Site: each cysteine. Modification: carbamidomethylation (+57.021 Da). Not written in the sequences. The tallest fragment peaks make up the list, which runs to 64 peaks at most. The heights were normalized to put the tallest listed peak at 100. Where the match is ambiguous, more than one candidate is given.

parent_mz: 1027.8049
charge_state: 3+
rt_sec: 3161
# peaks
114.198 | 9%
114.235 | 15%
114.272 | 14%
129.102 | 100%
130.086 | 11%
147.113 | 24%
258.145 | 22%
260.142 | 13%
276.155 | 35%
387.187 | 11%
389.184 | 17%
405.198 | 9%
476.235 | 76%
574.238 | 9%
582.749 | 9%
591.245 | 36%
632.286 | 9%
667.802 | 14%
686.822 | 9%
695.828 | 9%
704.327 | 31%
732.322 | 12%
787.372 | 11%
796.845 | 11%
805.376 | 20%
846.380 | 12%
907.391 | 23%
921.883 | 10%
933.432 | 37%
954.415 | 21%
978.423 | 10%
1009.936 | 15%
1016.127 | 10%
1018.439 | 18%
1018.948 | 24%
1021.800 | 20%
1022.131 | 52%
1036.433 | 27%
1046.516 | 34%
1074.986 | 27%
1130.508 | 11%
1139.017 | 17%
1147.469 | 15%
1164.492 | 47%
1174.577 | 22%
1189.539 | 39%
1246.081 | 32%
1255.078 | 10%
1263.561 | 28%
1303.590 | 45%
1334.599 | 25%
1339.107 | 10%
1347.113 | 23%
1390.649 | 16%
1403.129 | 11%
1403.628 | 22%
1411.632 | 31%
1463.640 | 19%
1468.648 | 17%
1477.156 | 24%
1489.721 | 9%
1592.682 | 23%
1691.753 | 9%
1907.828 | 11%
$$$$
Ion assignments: 129.10 y1-H2O, 130.09 y1-NH3, 147.11 y1, 258.15 y2-H2O, 260.14 b2, 276.16 y2, 387.19 y3-H2O, 389.18 b3, 405.20 y3, 476.24 y4, 574.24 y5-NH3, 582.75 y9 2+, 591.25 b5, 632.29 y10 2+, 667.80 y11 2+, 686.82 b12-H2O 2+, 695.83 b12 2+, 704.33 b6, 732.32 y12 2+, 796.85 y13 2+, 805.38 b7, 846.38 y14 2+, 907.39 y7, 933.43 b8, 954.42 y16 2+, 1009.94 y17-NH3 2+, 1018.44 y17 2+, 1018.95 y17 2+ isotope, 1021.80 p-H2O 3+, 1022.13 p-NH3 3+, 1036.43 y8, 1046.52 b9, 1074.99 y18 2+, 1130.51 y19-NH3 2+, 1139.02 y19 2+, 1147.47 y9-NH3, 1164.49 y9, 1174.58 b10, 1189.54 y20 2+, 1246.08 b21 2+, 1263.56 y10, 1303.59 b22 2+, 1334.60 y11, 1339.11 b23 2+, 1347.11 y23 2+, 1390.65 b12, 1403.13 y24-NH3 2+, 1403.63 b24 2+, 1411.63 y24 2+, 1463.64 y12, 1468.65 y25-NH3 2+, 1477.16 y25 2+, 1489.72 b13, 1592.68 y13, 1691.75 y14, 1907.83 y16
Best hit: KMESDLTQLQSEVEEAVQECRN[Deamidated]AEEK
How sure: 0.98
Alternative assignments: -
Modified residues: deamidation on N22; Theoretical neutral mass: 3080.3914 Da; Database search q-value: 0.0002; Protein: Myosin-6 (MYH6, P13533); Position in protein: 1731-1756; Neutral mass: 3080.393 Da; Residues whose order the peaks leave open: S4-D5, S11-E12, C20-R21

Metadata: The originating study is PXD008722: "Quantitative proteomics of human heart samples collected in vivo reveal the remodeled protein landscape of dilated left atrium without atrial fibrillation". In terms of species, the sample is from Homo sapiens. Recorded for this sample: material: right atrium biopsy; clinical group: mitral valve regurgitation; fraction: 8. Digestion was done with trypsin. How were the spectra acquired? On Q Exactive, using HCD.